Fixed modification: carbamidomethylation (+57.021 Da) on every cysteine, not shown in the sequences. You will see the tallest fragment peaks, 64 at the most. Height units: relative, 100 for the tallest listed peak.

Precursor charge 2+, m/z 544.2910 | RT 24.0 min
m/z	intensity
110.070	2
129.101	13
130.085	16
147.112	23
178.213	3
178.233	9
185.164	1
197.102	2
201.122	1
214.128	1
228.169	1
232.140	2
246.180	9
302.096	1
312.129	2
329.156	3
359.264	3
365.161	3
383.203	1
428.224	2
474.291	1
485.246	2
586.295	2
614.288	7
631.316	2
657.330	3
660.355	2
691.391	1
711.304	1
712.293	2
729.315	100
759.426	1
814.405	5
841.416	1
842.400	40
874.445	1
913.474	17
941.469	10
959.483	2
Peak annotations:
* 147.112 = y1
* 246.180 = y2
* 359.264 = y3
* 474.291 = y4
* 660.355 = y6
* 759.426 = y7
* 874.445 = y8
* 214.128 = b2
* 329.156 = b3
* 428.224 = b4
* 485.246 = b5
* 614.288 = b6
* 729.315 = b7
* 365.161 = b7++
* 842.400 = b8
* 941.469 = b9
* 129.101 = y1-H2O
* 130.085 = y1-NH3
* 228.169 = y2-H2O
* 197.102 = b2-NH3
* 312.129 = b3-NH3
* 711.304 = b7-H2O
* 712.293 = b7-NH3
* 586.295 = a6
* 814.405 = a8
* 913.474 = a9
* 302.096 = internal GED
First choice: GRDVGEDLVK (very high, 99%)
Monoisotopic mass: 1086.5669 Da; Error: +0.5 ppm; Share of listed intensity explained: 91%; Backbone bonds with an ion: 8 of 9; Precursor neutral mass: 1086.567 Da

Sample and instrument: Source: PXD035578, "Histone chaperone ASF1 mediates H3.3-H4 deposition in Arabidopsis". Sample origin: Arabidopsis thaliana. The protease used was trypsin. These are HCD spectra.